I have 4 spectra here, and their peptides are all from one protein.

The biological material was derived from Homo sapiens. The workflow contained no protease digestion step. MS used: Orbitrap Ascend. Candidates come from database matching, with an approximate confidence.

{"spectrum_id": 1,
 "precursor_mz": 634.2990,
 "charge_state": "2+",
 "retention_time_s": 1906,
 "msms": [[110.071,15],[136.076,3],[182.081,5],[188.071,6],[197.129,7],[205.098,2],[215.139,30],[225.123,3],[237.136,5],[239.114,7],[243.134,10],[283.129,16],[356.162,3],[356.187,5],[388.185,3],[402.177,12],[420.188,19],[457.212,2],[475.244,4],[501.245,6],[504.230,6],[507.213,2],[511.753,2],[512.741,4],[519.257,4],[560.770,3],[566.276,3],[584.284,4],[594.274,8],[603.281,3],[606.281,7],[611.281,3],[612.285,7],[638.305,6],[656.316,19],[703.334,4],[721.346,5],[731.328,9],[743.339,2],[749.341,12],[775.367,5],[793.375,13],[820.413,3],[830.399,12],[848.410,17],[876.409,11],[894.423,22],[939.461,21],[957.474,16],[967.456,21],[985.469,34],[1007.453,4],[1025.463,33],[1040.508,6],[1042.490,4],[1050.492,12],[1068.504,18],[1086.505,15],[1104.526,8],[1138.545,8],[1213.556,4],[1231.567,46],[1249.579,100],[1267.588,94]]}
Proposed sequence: ELMTHHVHTY 99%
Fragment ions:
182.081	y1+
283.129	y2+
420.188	y3+
519.257	y4+
656.316	y5+
793.375	y6+
894.423	y7+
1025.463	y8+
1138.545	y9+
243.134	b2+
612.285	b5+
749.341	b6+
848.410	b7+
985.469	b8+
402.177	y3-H2O+
501.245	y4-H2O+
638.305	y5-H2O+
775.367	y6-H2O+
388.185	y6-H2O++
876.409	y7-H2O+
1007.453	y8-H2O+
504.230	y8-H2O++
560.770	y9-H2O++
225.123	b2-H2O+
356.162	b3-H2O+
457.212	b4-H2O+
594.274	b5-H2O+
731.328	b6-H2O+
830.399	b7-H2O+
967.456	b8-H2O+
1068.504	b9-H2O+
215.139	a2+
584.284	a5+
721.346	a6+
820.413	a7+
957.474	a8+
1267.588	precursor+
237.136	HV internal
239.114	TH internal
475.244	THHV internal
507.213	MTHH internal
110.071	imm(H)
136.076	imm(Y)

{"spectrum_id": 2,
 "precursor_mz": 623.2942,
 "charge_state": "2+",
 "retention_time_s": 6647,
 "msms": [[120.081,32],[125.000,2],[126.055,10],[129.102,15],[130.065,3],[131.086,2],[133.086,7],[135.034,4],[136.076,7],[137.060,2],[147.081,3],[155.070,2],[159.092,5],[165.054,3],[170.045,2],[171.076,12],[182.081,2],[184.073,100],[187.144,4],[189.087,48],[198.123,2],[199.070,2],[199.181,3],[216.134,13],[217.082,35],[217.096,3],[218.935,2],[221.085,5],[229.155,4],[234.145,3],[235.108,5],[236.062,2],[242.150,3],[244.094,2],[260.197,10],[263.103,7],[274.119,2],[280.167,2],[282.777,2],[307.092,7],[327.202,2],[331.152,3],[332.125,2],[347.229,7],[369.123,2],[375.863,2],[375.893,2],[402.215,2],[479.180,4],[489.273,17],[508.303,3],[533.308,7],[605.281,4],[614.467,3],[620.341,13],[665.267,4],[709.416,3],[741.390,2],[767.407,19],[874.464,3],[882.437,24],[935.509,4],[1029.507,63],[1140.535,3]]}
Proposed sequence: SEFDFSWSKI 99%
Fragment ions:
260.197	y2+
347.229	y3+
533.308	y4+
620.341	y5+
767.407	y6+
882.437	y7+
1029.507	y8+
217.082	b2+
479.180	b4+
1140.535	y9-H2O+
199.070	b2-H2O+
189.087	a2+
198.123	SK-H2O internal
216.134	SK internal
217.096	FS-H2O internal
235.108	FS internal
263.103	FD internal
274.119	SW internal
402.215	WSK internal
120.081	imm(F)
159.092	imm(W)

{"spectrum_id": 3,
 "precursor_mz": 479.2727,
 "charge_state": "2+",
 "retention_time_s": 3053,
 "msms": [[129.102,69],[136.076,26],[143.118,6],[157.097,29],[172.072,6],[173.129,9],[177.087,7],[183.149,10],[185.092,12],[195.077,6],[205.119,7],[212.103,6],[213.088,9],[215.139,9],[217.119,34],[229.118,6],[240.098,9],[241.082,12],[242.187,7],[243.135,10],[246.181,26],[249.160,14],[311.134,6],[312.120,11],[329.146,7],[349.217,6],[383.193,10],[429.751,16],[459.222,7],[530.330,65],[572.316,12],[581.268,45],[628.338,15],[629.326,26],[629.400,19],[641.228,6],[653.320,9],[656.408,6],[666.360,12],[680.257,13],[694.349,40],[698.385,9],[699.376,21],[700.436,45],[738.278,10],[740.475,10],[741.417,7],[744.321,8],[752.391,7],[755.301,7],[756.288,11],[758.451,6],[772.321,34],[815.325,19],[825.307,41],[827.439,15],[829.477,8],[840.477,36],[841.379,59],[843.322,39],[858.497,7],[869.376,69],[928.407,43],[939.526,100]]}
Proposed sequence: QEAVGNIKV 99%
Fragment ions:
246.181	y2+
530.330	y5+
629.400	y6+
700.436	y7+
829.477	y8+
329.146	b3+
240.098	b2-H2O+
241.082	b2-NH3+
311.134	b3-H2O+
312.120	b3-NH3+
581.268	b6-H2O+
694.349	b7-H2O+

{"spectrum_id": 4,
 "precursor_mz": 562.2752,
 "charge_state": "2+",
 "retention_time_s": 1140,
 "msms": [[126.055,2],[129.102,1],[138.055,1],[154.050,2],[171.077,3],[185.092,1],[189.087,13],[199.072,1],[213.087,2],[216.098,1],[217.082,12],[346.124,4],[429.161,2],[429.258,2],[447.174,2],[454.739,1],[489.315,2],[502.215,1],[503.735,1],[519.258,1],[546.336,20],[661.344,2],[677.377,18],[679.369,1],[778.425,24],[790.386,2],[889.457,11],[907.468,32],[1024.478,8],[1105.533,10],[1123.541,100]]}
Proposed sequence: SEETMGSRKV 99%
Fragment ions:
489.315	y4+
546.336	y5+
677.377	y6+
778.425	y7+
907.468	y8+
217.082	b2+
346.124	b3+
447.174	b4+
503.735	b9++
889.457	y8-H2O+
199.072	b2-H2O+
429.161	b4-H2O+
189.087	a2+
1123.541	precursor+
429.258	GSRK internal

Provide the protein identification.
ATP-dependent RNA helicase DDX18 (DDX18, Q9NVP1).

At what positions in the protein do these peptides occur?
SEETMGSRKV (44-53), QEAVGNIKV (75-83), ELMTHHVHTY (273-282), SEFDFSWSKI (549-558).

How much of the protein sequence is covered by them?
Residues covered: 39; residues in the protein: 670; coverage: 6%.